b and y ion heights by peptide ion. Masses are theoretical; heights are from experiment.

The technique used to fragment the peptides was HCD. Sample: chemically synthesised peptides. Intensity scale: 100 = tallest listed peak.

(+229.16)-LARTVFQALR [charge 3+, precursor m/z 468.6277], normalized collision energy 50
<pre>
(175.119 100%) = y(1)
(285.700 17%) = b(3)++
(288.203 8%) = y(2)
(336.224 10%) = b(4)++
(343.254 55%) = b(1)
(359.240 17%) = y(3)
(385.758 14%) = b(5)++
(414.291 37%) = b(2)
(459.292 10%) = b(6)++
(487.299 19%) = y(4)
(523.321 12%) = b(7)++
(531.314 2%) = y(9)++
(634.367 25%) = y(5)
(733.436 9%) = y(6)
(770.509 3%) = b(5)
(834.483 7%) = y(7)
(917.577 3%) = b(6)
</pre>

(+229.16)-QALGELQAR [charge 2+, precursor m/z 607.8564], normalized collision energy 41
<pre>
(175.119 59%) = y(1)
(246.156 12%) = y(2)
(358.229 46%) = b(1)
(374.215 7%) = y(3)
(429.266 36%) = b(2)
(487.299 36%) = y(4)
(542.350 28%) = b(3)
(599.371 33%) = b(4)
(616.341 3%) = y(5)
(673.363 20%) = y(6)
(728.414 100%) = b(5)
(786.447 21%) = y(7)
(841.498 30%) = b(6)
(857.484 42%) = y(8)
(969.557 12%) = b(7)
</pre>

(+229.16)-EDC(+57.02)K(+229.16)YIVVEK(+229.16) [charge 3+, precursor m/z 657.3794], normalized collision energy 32
<pre>
(359.213 29%) = b(1)
(376.276 95%) = y(1)
(474.240 66%) = b(2)
(496.268 22%) = b(4)++
(505.318 54%) = y(2)
(577.799 83%) = b(5)++
(604.387 44%) = y(3)
(634.341 100%) = b(6)++
(683.876 78%) = b(7)++
(703.455 80%) = y(4)
(733.410 49%) = b(8)++
(748.949 88%) = y(8)++
(797.931 34%) = b(9)++
(806.463 44%) = y(9)++
(816.539 24%) = y(5)
(979.603 22%) = y(6)
(1154.592 20%) = b(5)
</pre>

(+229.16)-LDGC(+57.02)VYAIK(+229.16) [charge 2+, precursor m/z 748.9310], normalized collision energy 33
<pre>
(343.254 40%) = b(1)
(376.276 96%) = y(1)
(458.281 100%) = b(2)
(489.360 35%) = y(2)
(515.303 11%) = b(3)
(560.397 38%) = y(3)
(675.333 32%) = b(4)
(723.460 46%) = y(4)
(774.402 36%) = b(5)
(822.529 14%) = y(5)
(937.465 29%) = b(6)
(982.559 6%) = y(6)
(1008.502 41%) = b(7)
(1039.581 38%) = y(7)
(1121.586 26%) = b(8)
(1154.608 21%) = y(8)
</pre>

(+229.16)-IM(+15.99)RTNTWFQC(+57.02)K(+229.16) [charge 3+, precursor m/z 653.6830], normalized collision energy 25
<pre>
(536.306 33%) = y(2)
(648.342 100%) = b(8)++
(664.365 33%) = y(3)
(811.433 33%) = y(4)
</pre>

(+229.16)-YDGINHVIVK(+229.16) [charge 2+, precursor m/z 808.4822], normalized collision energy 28
<pre>
(376.276 89%) = y(1)
(393.234 15%) = b(1)
(465.238 17%) = b(6)++
(475.344 66%) = y(2)
(508.260 100%) = b(2)
(554.856 12%) = y(8)++
(565.282 9%) = b(3)
(571.314 8%) = b(8)++
(588.428 69%) = y(3)
(678.366 30%) = b(4)
(687.497 38%) = y(4)
(792.409 37%) = b(5)
(824.556 27%) = y(5)
(929.468 41%) = b(6)
(938.598 36%) = y(6)
(1028.536 50%) = b(7)
(1108.704 58%) = y(8)
(1141.620 33%) = b(8)
(1223.731 21%) = y(9)
(1240.689 40%) = b(9)
</pre>

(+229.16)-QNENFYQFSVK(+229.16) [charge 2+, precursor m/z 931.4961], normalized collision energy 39
<pre>
(358.229 64%) = b(1)
(376.276 100%) = y(1)
(472.272 31%) = b(2)
(475.344 29%) = y(2)
(562.376 45%) = y(3)
(574.321 3%) = y(7)++
(601.314 34%) = b(3)
(709.445 33%) = y(4)
(715.357 48%) = b(4)
(837.503 16%) = y(5)
(862.426 36%) = b(5)
(1000.567 12%) = y(6)
(1025.489 19%) = b(6)
(1147.635 5%) = y(7)
(1153.548 17%) = b(7)
(1261.678 4%) = y(8)
(1300.616 4%) = b(8)
(1387.648 3%) = b(9)
(1504.763 1%) = y(10)
</pre>

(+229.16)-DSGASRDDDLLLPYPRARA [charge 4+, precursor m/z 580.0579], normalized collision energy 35
<pre>
(246.156 2%) = y(2)
(285.677 4%) = y(5)++
(317.193 2%) = y(3)
(345.197 10%) = b(1)
(402.214 4%) = b(6)++
(415.735 14%) = y(7)++
(432.229 2%) = b(2)
(459.728 9%) = b(7)++
(472.277 8%) = y(8)++
(489.251 12%) = b(3)
(517.241 23%) = b(8)++
(528.819 6%) = y(9)++
(560.288 15%) = b(4)
(570.347 5%) = y(5)
(574.755 100%) = b(9)++
(585.361 23%) = y(10)++
(629.334 2%) = y(17)+++
(631.297 48%) = b(10)++
(642.875 9%) = y(11)++
(647.320 5%) = b(5)
(658.345 10%) = y(18)+++
(687.839 46%) = b(11)++
(700.388 8%) = y(12)++
(743.392 4%) = b(18)+++
(744.381 15%) = b(12)++
(757.902 7%) = y(13)++
(830.463 11%) = y(7)
</pre>

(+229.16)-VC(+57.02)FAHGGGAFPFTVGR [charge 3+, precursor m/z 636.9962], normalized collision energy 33
<pre>
(175.119 5%) = y(1)
(232.140 3%) = y(2)
(329.239 3%) = b(1)
(331.209 2%) = y(3)
(338.692 6%) = y(6)++
(412.227 1%) = y(7)++
(422.720 29%) = b(5)++
(432.257 5%) = y(4)
(451.231 19%) = b(6)++
(479.742 14%) = b(7)++
(489.269 11%) = b(2)
(508.253 40%) = b(8)++
(543.771 42%) = b(9)++
(579.325 6%) = y(5)
(601.807 17%) = y(12)++
(617.305 15%) = b(10)++
(636.338 24%) = b(3)
(637.325 100%) = y(13)++
(676.378 48%) = y(6)
(707.375 60%) = b(4)
(739.366 2%) = b(12)++
(790.875 1%) = y(15)++
(823.446 13%) = y(7)
(844.434 4%) = b(5)
(894.483 4%) = y(8)
(951.505 6%) = y(9)
(1008.526 15%) = y(10)
(1065.548 42%) = y(11)
(1086.535 2%) = b(9)
(1202.607 3%) = y(12)
(1233.604 2%) = b(10)
</pre>

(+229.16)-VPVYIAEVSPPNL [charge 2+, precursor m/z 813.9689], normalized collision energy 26
<pre>
(329.239 3%) = b(1)
(343.198 6%) = y(3)
(440.250 100%) = y(4)
(525.360 1%) = b(3)
(527.282 20%) = y(5)
(688.423 3%) = b(4)
(801.507 6%) = b(5)
(872.544 6%) = b(6)
(1001.587 8%) = b(7)
(1100.655 22%) = b(8)
(1187.687 44%) = b(9)
</pre>

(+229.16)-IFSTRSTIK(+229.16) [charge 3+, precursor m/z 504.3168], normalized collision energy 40
<pre>
(343.254 47%) = b(1)
(376.276 100%) = y(1)
(417.274 4%) = y(5)++
(417.755 16%) = b(5)++
(461.271 3%) = b(6)++
(467.798 3%) = y(6)++
(489.360 44%) = y(2)
(490.323 32%) = b(2)
(511.314 7%) = y(7)++
(511.795 9%) = b(7)++
(568.337 5%) = b(8)++
(577.355 56%) = b(3)
(584.848 25%) = y(8)++
(590.407 27%) = y(3)
(678.402 94%) = b(4)
(1021.620 1%) = y(7)
(1022.583 2%) = b(7)
(1168.689 4%) = y(8)
</pre>